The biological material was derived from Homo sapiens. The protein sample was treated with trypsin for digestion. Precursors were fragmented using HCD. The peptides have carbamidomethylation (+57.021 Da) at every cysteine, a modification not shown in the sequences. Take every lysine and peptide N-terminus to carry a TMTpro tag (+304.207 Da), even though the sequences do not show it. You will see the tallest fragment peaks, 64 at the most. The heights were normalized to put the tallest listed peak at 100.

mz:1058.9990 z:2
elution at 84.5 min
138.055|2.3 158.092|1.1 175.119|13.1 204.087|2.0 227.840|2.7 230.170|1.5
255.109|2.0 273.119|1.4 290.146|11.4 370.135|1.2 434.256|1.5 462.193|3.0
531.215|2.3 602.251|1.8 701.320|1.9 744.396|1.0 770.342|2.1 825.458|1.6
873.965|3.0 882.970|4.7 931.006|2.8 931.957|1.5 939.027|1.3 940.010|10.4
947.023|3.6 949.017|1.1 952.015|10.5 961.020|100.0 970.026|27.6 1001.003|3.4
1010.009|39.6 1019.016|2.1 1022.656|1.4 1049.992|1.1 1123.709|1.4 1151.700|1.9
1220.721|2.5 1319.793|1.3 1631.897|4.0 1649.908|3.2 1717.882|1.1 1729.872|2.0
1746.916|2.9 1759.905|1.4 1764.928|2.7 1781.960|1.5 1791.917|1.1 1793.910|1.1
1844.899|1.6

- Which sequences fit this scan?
  EKRES(+79.97)VAS(+79.97)GDDR
Estimated confidence: confident, 99%
Also possible: none

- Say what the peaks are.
  m/z 175.12: y1
m/z 290.15: y2
m/z 462.19: y4
m/z 434.26: b1
m/z 1022.66: b3
m/z 1151.70: b4
m/z 158.09: y1-NH3
m/z 273.12: y2-NH3
m/z 531.22: y5-H3PO4
m/z 602.25: y6-H3PO4
m/z 701.32: y7-H3PO4
m/z 1220.72: b5-H3PO4
m/z 1319.79: b6-H3PO4
m/z 1729.87: b10-H3PO4
m/z 1844.90: b11-H3PO4
m/z 1123.71: a4
m/z 1010.01: p-H3PO4++
m/z 1049.99: p-H2O++

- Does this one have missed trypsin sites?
  Total missed: 2 (after K2 and R3).

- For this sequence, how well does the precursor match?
  The mass error is -0.7 ppm, as the calculated m/z is 1058.9997.

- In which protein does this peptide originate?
  Microtubule-associated protein 1B (MAP1B, P46821), residues 988 to 999.